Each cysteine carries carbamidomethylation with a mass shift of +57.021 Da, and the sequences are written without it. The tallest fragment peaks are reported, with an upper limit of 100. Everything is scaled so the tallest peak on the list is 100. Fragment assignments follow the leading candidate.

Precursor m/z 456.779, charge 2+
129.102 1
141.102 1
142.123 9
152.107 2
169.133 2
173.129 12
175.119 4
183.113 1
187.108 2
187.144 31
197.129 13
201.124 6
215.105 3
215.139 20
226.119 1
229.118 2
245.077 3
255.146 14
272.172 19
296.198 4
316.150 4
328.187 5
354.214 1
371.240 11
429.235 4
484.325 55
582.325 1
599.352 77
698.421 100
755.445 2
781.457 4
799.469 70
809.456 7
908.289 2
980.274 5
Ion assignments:
175.119	y1+
272.172	y2+
371.240	y3+
484.325	y4+
599.352	y5+
698.421	y6+
799.469	y7+
215.139	b2+
429.235	b4+
255.146	y2-NH3+
354.214	y3-NH3+
582.325	y5-NH3+
781.457	y7-H2O+
197.129	b2-H2O+
296.198	b3-H2O+
187.144	a2+
173.129	int(TV-CO)
183.113	int(TV-H2O)
187.108	int(VD-CO)
201.124	int(TV)
215.105	int(VD)
229.118	int(DL)
316.150	int(TVD)
328.187	int(VDL)
Putative peptide: ITVDLVPR
Est. probability: 99%
Calculated monoisotopic mass: 911.5440 Da
Backbone bonds with an ion: 7 of 7
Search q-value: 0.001

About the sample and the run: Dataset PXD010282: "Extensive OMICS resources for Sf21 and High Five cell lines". The study covers Spodoptera frugiperda and Trichoplusia ni. Recorded for this sample: strain: High Five; material: cells; extract: tryptic peptides, high pH reversed-phase prefractionated; method: MaxQuant Andromeda peak list, HCD FTMS. Protein cleavage by trypsin. Multiply charged fragments may be listed at their singly charged m/z, since the data were charge-deconvoluted.